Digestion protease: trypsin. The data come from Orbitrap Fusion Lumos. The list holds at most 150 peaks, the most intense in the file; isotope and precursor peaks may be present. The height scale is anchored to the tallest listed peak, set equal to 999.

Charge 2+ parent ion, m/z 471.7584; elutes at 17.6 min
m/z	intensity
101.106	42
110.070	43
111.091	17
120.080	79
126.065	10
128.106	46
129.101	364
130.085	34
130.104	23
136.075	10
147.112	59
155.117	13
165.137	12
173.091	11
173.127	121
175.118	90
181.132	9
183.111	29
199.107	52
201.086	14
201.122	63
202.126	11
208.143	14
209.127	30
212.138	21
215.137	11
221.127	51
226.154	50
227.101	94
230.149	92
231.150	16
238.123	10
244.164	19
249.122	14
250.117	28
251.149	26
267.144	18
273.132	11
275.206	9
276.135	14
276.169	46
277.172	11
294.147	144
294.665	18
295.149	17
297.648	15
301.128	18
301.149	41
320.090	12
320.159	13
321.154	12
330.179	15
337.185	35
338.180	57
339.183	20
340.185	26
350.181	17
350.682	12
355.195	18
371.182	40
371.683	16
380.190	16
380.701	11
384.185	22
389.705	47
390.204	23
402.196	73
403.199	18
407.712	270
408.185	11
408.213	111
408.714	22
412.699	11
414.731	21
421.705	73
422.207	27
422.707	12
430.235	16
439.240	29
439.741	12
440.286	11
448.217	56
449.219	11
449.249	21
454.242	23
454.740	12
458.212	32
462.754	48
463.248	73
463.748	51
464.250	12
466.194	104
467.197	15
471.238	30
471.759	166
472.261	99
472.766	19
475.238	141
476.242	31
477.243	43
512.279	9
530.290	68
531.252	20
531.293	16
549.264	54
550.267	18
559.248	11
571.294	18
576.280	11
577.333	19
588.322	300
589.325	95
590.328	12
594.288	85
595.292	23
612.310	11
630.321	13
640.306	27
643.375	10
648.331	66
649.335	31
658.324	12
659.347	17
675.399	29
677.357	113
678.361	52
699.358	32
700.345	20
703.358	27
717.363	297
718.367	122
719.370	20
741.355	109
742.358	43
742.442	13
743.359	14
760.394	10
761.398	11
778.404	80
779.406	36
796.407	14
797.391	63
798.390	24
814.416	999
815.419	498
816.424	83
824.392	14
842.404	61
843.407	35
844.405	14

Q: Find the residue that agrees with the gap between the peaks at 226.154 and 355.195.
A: The residue mass of glutamate (E) is 129.043, which matches the gap of 129.041.

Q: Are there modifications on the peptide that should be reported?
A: No, nothing to report.

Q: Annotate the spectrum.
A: a1 = 101.106 | Imm-H = 110.070 | Imm-Y = 136.075 | y1 = 175.118 | int PE-CO = 199.107 | b2-H2O = 208.143 | b2-NH3 = 209.127 | b2 = 226.154 | int PE = 227.101 | int IH = 251.149 | int HY-CO = 273.132 | y4^2 = 294.665 | int HY = 301.128 | y2-NH3 = 321.154 | b3-H2O = 337.185 | y2 = 338.180 | y2 iso1 = 339.183 | int PEI = 340.185 | y5-H2O^2 = 350.181 | y5-H2O^2 iso1 = 350.682 | b3 = 355.195 | int EIH = 380.190 | y6^2 = 407.712 | y6^2 iso1 = 408.213 | y6^2 iso2 = 408.714 | y3-NH3 = 458.212 | precursor-H2O^2 = 462.754 | precursor-NH3^2 = 463.248 | precursor-NH3^2 iso1 = 463.748 | precursor-NH3^2 iso2 = 464.250 | precursor^2 = 471.759 | precursor^2 iso1 = 472.261 | precursor^2 iso2 = 472.766 | y3 = 475.238 | y3 iso1 = 476.242 | int PEIH = 477.243 | y4-NH3 = 571.294 | y4 = 588.322 | y4 iso1 = 589.325 | y4 iso2 = 590.328 | int PEIHY = 640.306 | y5-H2O = 699.358 | y5 = 717.363 | y5 iso1 = 718.367 | y5 iso2 = 719.370 | y6-H2O = 796.407 | y6-NH3 = 797.391 | y6-NH3 iso1 = 798.390 | y6 = 814.416 | y6 iso1 = 815.419 | y6 iso2 = 816.424

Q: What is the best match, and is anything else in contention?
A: KPEIHYR (firm)
Another precursor seems to contribute: VTFKGDM[Oxidation]K/2 at m/z 471.24, with y1 = 147.112 | b2 = 201.122 | y2 = 294.147 | y4 = 466.194 | y5 = 594.288 | b6 = 648.331 | y6 = 741.355 | y7 = 842.404